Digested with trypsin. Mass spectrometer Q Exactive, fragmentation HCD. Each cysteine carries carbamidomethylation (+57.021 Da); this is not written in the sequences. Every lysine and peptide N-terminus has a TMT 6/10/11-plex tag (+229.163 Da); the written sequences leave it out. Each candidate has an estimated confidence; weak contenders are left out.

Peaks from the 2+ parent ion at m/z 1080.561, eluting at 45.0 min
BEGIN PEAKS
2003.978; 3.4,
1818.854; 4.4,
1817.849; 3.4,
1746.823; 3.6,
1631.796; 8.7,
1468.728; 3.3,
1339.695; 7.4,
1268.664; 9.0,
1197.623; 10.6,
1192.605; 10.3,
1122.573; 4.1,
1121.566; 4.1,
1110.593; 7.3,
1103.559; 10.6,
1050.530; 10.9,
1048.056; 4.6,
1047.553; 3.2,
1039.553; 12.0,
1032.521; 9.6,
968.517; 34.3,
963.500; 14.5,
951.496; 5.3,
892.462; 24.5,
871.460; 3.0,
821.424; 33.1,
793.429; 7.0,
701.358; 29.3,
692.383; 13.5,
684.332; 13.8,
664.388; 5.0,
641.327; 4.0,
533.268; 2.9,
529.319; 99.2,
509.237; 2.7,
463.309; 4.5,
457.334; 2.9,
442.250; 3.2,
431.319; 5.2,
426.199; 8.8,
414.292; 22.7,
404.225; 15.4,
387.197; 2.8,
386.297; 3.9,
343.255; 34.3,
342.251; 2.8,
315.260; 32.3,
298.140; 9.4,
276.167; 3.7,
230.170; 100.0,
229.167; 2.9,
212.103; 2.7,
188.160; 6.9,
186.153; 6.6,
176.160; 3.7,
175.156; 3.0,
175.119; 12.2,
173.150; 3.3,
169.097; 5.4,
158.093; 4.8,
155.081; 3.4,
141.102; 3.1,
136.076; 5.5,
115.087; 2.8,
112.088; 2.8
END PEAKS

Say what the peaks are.
175.12 -> y1 +R | 276.17 -> y2 +T | 404.23 -> y3 +Q | 533.27 -> y4 +E | 701.36 -> y6 +PA | 871.46 -> y8 +GI | 968.52 -> y9 +P | 1039.55 -> y10 +A | 1110.59 -> y11 +A | 1197.62 -> y12 +S | 1268.66 -> y13 +A | 1339.70 -> y14 +A | 1468.73 -> y15 +E | 1631.80 -> y16 +Y | 1746.82 -> y17 +D | 343.26 -> b1 +I | 414.29 -> b2 +A | 529.32 -> b3 +D | 692.38 -> b4 +Y | 821.42 -> b5 +E | 892.46 -> b6 +A | 963.50 -> b7 +A | 1050.53 -> b8 +S | 1121.57 -> b9 +A | 1192.61 -> b10 +A | 158.09 -> y1-NH3 | 387.20 -> y3-NH3 | 684.33 -> y6-NH3 | 951.50 -> y9-NH3 | 1032.52 -> b8-H2O | 1103.56 -> b9-H2O | 315.26 -> a1 | 386.30 -> a2 | 664.39 -> a4 | 793.43 -> a5 | 141.10 -> internal-AP-CO | 155.08 -> internal-PG | 169.10 -> internal-AP | 298.14 -> internal-PAE | 426.20 -> internal-PAEQ | 112.09 -> R-NH3 immonium | 136.08 -> Y immonium | 230.17 -> intact tag | 1122.57 -> b9 iso1

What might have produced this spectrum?
IADYEAASAAPGIPAEQTR (prob. 99%)

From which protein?
Mitochondrial import inner membrane translocase subunit Tim10 B (Timm10b, Q9WV96), residues 76 to 94.

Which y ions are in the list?
y1, y2, y3, y4, y6, y8, y9, y10, y11, y12, y13, y14, y15, y16 and y17.

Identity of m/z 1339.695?
That's y14 at m/z 1339.695, in other words the last 14 residues (AASAAPGIPAEQTR), charge 1+.

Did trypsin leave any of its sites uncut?
Count: 0.